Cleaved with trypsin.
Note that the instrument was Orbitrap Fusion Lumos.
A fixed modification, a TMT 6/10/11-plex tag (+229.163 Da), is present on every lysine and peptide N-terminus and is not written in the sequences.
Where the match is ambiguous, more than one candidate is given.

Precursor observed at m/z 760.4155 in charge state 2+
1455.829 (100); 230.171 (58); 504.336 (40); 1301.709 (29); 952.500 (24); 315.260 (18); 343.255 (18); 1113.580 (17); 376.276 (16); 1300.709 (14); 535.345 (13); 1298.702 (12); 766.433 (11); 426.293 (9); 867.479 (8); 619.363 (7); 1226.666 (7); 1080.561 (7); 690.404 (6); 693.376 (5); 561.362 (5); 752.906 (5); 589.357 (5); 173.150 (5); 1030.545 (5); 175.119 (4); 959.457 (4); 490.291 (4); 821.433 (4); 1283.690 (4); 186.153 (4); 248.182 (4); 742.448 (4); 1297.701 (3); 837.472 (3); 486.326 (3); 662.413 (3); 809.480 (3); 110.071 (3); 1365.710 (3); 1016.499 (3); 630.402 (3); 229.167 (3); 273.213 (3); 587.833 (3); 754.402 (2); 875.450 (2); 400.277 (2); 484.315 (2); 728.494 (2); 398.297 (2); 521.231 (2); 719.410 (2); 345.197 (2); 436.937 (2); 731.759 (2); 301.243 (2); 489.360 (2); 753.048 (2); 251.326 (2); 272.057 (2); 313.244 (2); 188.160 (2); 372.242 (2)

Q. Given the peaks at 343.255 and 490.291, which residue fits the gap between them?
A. That is a gap of 147.036, so it matches methionine (M) with oxidation (residue mass 147.035).

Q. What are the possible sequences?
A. LM(+15.99)YTFDQK
Posterior probability: 99%
Also possible: none close

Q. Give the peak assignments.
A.
cleaved tag 230.171
y2 504.336
b6-CH4SO 952.500
a1 315.260
b1 343.255
y7-CH4SO 1113.580
y1 376.276
y4 766.433
b2-CH4SO 426.293
y5 867.479
y3 619.363
b7-CH4SO 1080.561
b4-CH4SO 690.404
b3-CH4SO 589.357
y6 1030.545
b2 490.291
b5-CH4SO 837.472
y2-H2O 486.326
b6 1016.499
b4 754.402

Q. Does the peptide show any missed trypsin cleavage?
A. Missed sites: 0.

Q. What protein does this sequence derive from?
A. Isoleucine--tRNA ligase, cytoplasmic (IARS1, A0A8C0M0E3), residues 947 to 954.